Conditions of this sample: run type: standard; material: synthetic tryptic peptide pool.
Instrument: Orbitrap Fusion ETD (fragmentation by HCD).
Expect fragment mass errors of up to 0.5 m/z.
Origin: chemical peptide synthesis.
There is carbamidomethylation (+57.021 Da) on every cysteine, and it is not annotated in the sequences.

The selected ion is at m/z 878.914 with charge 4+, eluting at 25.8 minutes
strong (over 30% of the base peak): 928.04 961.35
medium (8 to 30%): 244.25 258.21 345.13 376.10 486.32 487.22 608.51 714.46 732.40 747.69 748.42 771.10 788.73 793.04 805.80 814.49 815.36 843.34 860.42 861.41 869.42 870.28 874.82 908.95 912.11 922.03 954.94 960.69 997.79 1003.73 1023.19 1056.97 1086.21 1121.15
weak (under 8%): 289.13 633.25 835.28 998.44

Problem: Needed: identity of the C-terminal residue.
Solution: Lysine, i.e. K.

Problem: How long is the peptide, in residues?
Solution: Peptide length = 32 residues.

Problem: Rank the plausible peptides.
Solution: SGLSCQVGSATSHPVSCQEPIDEDQRISPKDK, probability 0.99

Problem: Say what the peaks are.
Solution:
- y7, 843.34
- y8^2+ +Q, 486.32
- y10^2+ +ED, 608.51
- y13^2+ +PID, 771.10
- y14^2+ +E, 835.28
- y17^2+ +SCQ, 1023.19
- y19^2+ +PV, 1121.15
- y24^3+, 908.95
- y25^3+ +G, 928.04
- y28^3+ +CQV, 1056.97
- b3 +SGL, 258.21
- b4 +S, 345.13
- b6 +CQ, 633.25
- b7 +V, 732.40
- y27^3+ or b28-18^3+, 1003.73

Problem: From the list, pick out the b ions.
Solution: b3, b4, b6 and b7.

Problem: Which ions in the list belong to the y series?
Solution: y7, y8, y10, y13, y14, y17, y19, y24, y25 and y28.

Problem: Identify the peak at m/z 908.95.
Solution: m/z 908.95, ion y24^3+, the last 24 residues (SATSHPVSCQEPIDEDQRISPKDK), charge 3+.